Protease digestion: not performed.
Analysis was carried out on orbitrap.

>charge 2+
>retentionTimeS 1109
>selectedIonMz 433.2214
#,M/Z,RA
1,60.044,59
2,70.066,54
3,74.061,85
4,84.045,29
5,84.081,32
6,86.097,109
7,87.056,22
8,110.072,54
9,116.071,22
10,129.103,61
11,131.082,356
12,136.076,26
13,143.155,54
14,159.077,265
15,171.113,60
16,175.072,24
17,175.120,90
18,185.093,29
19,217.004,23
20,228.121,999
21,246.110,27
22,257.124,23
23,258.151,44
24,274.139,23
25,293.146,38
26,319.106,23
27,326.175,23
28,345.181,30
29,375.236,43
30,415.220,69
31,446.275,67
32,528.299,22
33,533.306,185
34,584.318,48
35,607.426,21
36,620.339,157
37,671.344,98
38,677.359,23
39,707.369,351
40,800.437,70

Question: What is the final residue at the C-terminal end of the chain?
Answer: R (arginine).

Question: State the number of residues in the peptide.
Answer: Residue count: 9.

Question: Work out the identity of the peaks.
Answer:
y1+ 175.120
y3+ 375.236
y4+ 446.275
y5+ 533.306
y6+ 620.339
y7+ 707.369
b2+ 159.077
b3+ 246.110
y5-H2O++ 258.151
y7-H2O++ 345.181
a1+ 60.044
a2+ 131.082
int(SS) 175.072
imm. L/I 86.097

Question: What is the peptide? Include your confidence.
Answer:
1. SASSSASLR	almost certain